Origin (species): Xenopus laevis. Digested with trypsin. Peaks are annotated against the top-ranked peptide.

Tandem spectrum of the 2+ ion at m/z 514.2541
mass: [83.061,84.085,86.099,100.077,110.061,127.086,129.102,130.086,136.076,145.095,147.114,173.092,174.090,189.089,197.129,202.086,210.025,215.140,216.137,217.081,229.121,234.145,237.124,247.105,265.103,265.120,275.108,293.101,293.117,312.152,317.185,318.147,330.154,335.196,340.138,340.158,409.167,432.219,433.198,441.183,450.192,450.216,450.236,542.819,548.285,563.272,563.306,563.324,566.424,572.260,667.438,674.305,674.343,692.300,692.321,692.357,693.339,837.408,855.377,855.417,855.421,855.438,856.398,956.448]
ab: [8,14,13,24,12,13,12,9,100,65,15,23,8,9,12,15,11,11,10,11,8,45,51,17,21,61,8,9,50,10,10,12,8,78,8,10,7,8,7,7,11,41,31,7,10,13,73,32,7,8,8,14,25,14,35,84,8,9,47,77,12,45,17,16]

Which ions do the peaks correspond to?
y1 = 147.114; y2 = 234.145; y3 = 335.196; y4 = 450.216; y5 = 563.306; y6 = 692.357; y7 = 855.417; y8 = 956.448; b2 = 173.092; y1-H2O = 129.102; y1-NH3 = 130.086; y2-H2O = 216.137; y3-H2O = 317.185; y4-H2O = 432.219; y4-NH3 = 433.198; y6-H2O = 674.343; y7-H2O = 837.408; b3-H2O = 318.147; a2 = 145.095; internal-TS = 189.089; internal-DT = 217.081; internal-ID = 229.121; internal-TY-CO = 237.124; internal-TY-H2O = 247.105; internal-TY = 265.120; internal-YE-H2O = 275.108; internal-YE = 293.117; Imm-L/I = 86.099; Imm-Y = 136.076

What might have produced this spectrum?
ATYEIDTSK
Confidence: almost certain, 99%

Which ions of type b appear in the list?
b2.

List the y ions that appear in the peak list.
y1, y2, y3, y4, y5, y6, y7 and y8.

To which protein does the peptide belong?
Ovostatin (LOC108696036, A0A8J1L9B5), residues 401 to 409 (shared; other genes: 2).